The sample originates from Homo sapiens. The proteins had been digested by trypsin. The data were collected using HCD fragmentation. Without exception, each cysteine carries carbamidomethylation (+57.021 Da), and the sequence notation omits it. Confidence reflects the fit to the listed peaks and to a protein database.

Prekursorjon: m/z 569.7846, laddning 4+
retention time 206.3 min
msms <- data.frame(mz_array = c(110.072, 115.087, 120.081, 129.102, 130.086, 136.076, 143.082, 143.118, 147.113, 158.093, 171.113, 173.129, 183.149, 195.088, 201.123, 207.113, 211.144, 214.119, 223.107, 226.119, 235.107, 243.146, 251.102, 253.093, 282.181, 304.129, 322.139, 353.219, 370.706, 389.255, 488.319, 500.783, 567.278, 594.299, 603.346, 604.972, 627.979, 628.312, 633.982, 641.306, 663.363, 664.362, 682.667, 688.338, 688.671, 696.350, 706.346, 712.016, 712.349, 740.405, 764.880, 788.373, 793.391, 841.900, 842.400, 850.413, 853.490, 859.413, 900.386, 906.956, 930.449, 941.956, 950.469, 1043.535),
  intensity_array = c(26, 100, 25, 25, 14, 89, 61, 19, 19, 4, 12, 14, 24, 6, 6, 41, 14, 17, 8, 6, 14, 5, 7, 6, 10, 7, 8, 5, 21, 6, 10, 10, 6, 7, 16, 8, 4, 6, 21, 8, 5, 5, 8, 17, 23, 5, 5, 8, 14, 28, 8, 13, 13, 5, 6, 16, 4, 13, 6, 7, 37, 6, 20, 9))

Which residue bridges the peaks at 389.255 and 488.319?
Here the gap is 99.064, a match for valine (V) with its residue mass of 99.068.

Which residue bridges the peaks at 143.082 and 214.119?
The spacing of 71.037 matches alanine (A), whose residue mass is 71.037.

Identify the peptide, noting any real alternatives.
(+43.01)-VAYSLNGHEFDFIHDVNKK, probability 99%

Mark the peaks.
y1 (147.113) | y3 (389.255) | y4 (488.319) | y5 (603.346) | y6 (740.405) | y6²⁺ (370.706) | y7 (853.490) | y8²⁺ (500.783) | y11²⁺ (696.350) | y12²⁺ (764.880) | y13²⁺ (793.391) | y14²⁺ (850.413) | y14³⁺ (567.278) | y15²⁺ (906.956) | y15³⁺ (604.972) | y16²⁺ (950.469) | y16³⁺ (633.982) | y17³⁺ (688.338) | y18³⁺ (712.016) | b1 (143.082) | b2 (214.119) | y1-H2O (129.102) | y1-NH3 (130.086) | y14-NH3²⁺ (841.900) | y16-NH3²⁺ (941.956) | a1 (115.087) | int SL-CO (173.129) | int GH (195.088) | int SL (201.123) | int AY-CO (207.113) | int YS-CO (223.107) | int AY (235.107) | int NK (243.146) | int YS (251.102) | int HD (253.093) | int AYS-H2O (304.129) | int AYS (322.139) | imm. H (110.072) | imm. F (120.081) | imm. Y (136.076) | y17³⁺+i (688.671) | y18³⁺+i (712.349) | y14-NH3²⁺+i (842.400)

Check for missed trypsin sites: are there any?
Cleavage did not occur after K18; the total is 1.

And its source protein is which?
Lactadherin (MFGE8, Q08431), residues 160 to 178.

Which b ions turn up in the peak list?
b1 and b2.

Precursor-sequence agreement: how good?
Computed m/z 569.7828, giving +3.1 ppm error.